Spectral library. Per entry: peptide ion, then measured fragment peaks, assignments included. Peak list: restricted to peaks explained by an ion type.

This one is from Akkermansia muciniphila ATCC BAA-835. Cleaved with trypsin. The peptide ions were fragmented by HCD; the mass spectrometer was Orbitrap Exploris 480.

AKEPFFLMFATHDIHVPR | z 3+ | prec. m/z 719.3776
[104.053]=4 (imm M)
[110.071]=17 (imm H)
[120.081]=66 (imm F)
[175.119]=6 (y1)
[183.114]=6 (b2-NH3)
[200.139]=57 (b2)
[217.134]=21 (int PF-CO)
[245.129]=26 (int PF)
[255.145]=5 (y2-NH3)
[261.160]=5 (int FL)
[267.149]=11 (int FF-CO)
[272.172]=44 (y2)
[295.144]=6 (int FF)
[311.170]=22 (b3-H2O)
[329.182]=66 (b3)
[366.177]=3 (int HDI)
[371.240]=18 (y3)
[392.197]=42 (int PFF)
[408.227]=4 (b4-H2O)
[437.240]=13 (y7 2+)
[487.763]=7 (y8 2+)
[505.283]=19 (int PFFL)
[508.299]=19 (y4)
[521.237]=4 (int EPFF)
[523.286]=7 (y9 2+)
[596.815]=15 (y10 2+)
[609.984]=6 (y15 3+)
[610.315]=12 (y15 3+ isotope)
[621.384]=29 (y5)
[636.322]=10 (int PFFLM)
[662.334]=23 (y11 2+)
[736.411]=27 (y6)
[792.413]=27 (y13 2+)
[865.951]=13 (y14 2+)
[866.450]=18 (y14 2+ isotope)
[873.469]=26 (y7)
[893.449]=4 (b15 2+)
[905.464]=5 (y15-H2O 2+)
[905.969]=7 (y15-H2O 2+ isotope)
[914.474]=79 (y15 2+)
[914.973]=100 (y15 2+ isotope)
[969.984]=14 (y16-H2O 2+)
[974.517]=37 (y8)
[978.998]=15 (y16 2+)
[979.493]=21 (y16 2+ isotope)
[1045.552]=35 (y9)
[1192.624]=37 (y10)
[1323.663]=31 (y11)
[1436.747]=10 (y12)
[1583.804]=5 (y13)
Match probability: 99%

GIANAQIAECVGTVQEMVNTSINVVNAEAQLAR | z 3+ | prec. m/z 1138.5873
[101.071]=5 (imm Q)
[104.053]=5 (imm M)
[143.118]=5 (a2)
[171.113]=6 (b2)
[175.119]=18 (y1)
[186.087]=11 (int AN)
[214.119]=6 (int VN)
[216.098]=6 (int NT)
[228.135]=6 (int VQ)
[242.150]=6 (b3)
[246.156]=17 (y2)
[258.109]=14 (int QE)
[313.188]=5 (int AQI)
[314.145]=8 (int NAQ)
[315.169]=5 (int VNT)
[356.192]=7 (b4)
[357.175]=5 (int VQE)
[359.241]=17 (y3)
[385.183]=5 (int ANAQ)
[389.148]=5 (int QEM)
[399.239]=4 (a5)
[410.203]=11 (b5-NH3)
[427.230]=19 (b5)
[487.300]=17 (y4)
[488.218]=4 (int VQEM)
[538.263]=21 (b6-NH3)
[555.289]=18 (b6)
[558.337]=30 (y5)
[640.377]=6 (a7)
[650.367]=4 (b7-H2O)
[651.347]=28 (b7-NH3)
[668.373]=30 (b7)
[687.380]=24 (y6)
[722.387]=9 (b8-NH3)
[739.411]=12 (b8)
[758.417]=25 (y7)
[851.430]=7 (b9-NH3)
[855.432]=6 (y8-NH3)
[868.452]=17 (b9)
[872.460]=69 (y8)
[971.527]=100 (y9)
[1053.513]=8 (b11-NH3)
[1127.560]=6 (b12)
[1167.618]=6 (y11-NH3)
[1184.638]=83 (y11)
[1210.593]=7 (b13-H2O)
[1228.607]=8 (b13)
[1297.724]=29 (y12)
[1309.667]=12 (b14-H2O)
[1327.668]=9 (b14)
[1384.758]=35 (y13)
[1485.802]=16 (y14)
[1581.834]=5 (y15-H2O)
[1582.820]=10 (y15-NH3)
[1599.845]=25 (y15)
[1698.911]=7 (y16)
Match probability: 90%

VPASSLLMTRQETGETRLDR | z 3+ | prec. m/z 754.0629
[102.055]=4 (imm E)
[169.134]=8 (a2)
[175.119]=27 (y1)
[197.128]=8 (b2)
[330.694]=12 (y5 2+)
[474.249]=11 (y8 2+)
[698.861]=6 (b13-H2O 2+)
[721.040]=100 (y19 3+)
[748.059]=19 (parent-H2O 3+)
[748.391]=34 (parent-NH3 3+)
[844.935]=6 (y14-NH3 2+)
[853.442]=4 (y14 2+)
[909.967]=5 (y15 2+)
[944.475]=4 (y16-H2O 2+)
[944.982]=5 (y16-NH3 2+)
[945.483]=7 (y16-NH3 2+ isotope)
[953.484]=4 (y16 2+)
[988.008]=6 (y17-H2O 2+)
[988.512]=12 (y17-NH3 2+)
[997.009]=5 (y17 2+)
[997.517]=9 (y17 2+ isotope)
[1023.524]=9 (y18-H2O 2+)
[1024.026]=19 (y18-NH3 2+)
[1032.533]=12 (y18 2+)
[1043.534]=26 (b19 2+)
[1072.047]=4 (y19-H2O 2+)
[1072.556]=10 (y19-NH3 2+)
[1081.058]=6 (y19 2+)
Match probability: 99%